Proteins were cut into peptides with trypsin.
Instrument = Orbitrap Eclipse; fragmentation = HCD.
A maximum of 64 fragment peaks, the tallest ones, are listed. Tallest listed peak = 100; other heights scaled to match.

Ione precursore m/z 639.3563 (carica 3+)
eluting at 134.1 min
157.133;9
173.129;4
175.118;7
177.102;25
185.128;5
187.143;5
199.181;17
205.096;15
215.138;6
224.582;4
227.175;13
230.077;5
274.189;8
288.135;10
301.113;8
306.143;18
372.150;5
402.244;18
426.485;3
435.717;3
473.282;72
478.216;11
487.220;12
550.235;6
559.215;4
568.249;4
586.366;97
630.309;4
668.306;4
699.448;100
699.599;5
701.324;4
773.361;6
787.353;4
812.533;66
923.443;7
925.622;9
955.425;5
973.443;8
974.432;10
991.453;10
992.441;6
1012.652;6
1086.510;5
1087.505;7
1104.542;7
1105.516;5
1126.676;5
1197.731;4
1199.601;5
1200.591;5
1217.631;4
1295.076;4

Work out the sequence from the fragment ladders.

Precursor neutral mass is 1915.047 Da (m/z 639.3563, charge state 3+).

With water plus a proton (19.018) as the starting point, the y ladder from the C-terminus reads:
y1 175.118: +156.100 = R
y2 274.189: +99.071 = V
y3 402.244: +128.055 = Q
y4 473.282: +71.038 = A
y5 586.366: +113.084 = L/I
y6 699.448: +113.082 = L/I
y7 812.533: +113.085 = L/I
y8 925.622: +113.089 = L/I
y9 1012.652: +87.030 = S
y10 1126.676: +114.024 = N
y11 1197.731: +71.055 = A
Step from the last y ion to MH+: 718.32 = a gap of unknown composition

Take a proton (1.007) as the start and read the b series from the N-terminus:
b2 205.096: +204.089 = possibly F + G (order not shown)
b3 306.143: +101.047 = T
b? 991.453: +685.310 = a gap of unknown composition
b? 1104.542: +113.089 = L/I
b? 1217.631: +113.089 = L/I

From b 306.143, y 1197.731 and the neutral mass: 413.19 = a gap of unknown composition

These singly charged ions give only part of the sequence: [204.089]T[413.19]ANSLLLLAQVR. Read L as L or I.

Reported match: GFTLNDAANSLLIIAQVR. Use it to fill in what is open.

- GF: calculated 204.090, observed 204.089
- LNDA: calculated 413.191, observed 413.19
The whole peptide comes to 1915.053 Da, against 1915.047 measured.

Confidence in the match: very high, 99%
What each peak is: 699.448: y_6 | 586.366: y_5 | 473.282: y_4 | 812.533: y_7 | 177.102: a_2 | 402.244: y_3 | 306.143: b_3 | 199.181: int. LL-CO | 205.096: b_2 | 227.175: int. LL | 991.453: b_10 | 974.432: b_10-NH3 | 288.135: b_3-H2O | 157.133: int. IA-CO | 925.622: y_8 | 274.189: y_2 | 301.113: int. NDA | 973.443: b_10-H2O | 175.118: y_1 | 1104.542: b_11 | 1087.505: b_11-NH3 | 215.138: int. TL | 1012.652: y_9 | 187.143: int. TL-CO | 1200.591: b_12-NH3 | 185.128: int. IA | 1086.510: b_11-H2O | 1126.676: y_10 | 1199.601: b_12-H2O | 372.150: int. NDAA | 230.077: int. ND | 1197.731: y_11 | 1217.631: b_12 | 701.324: b_7-H2O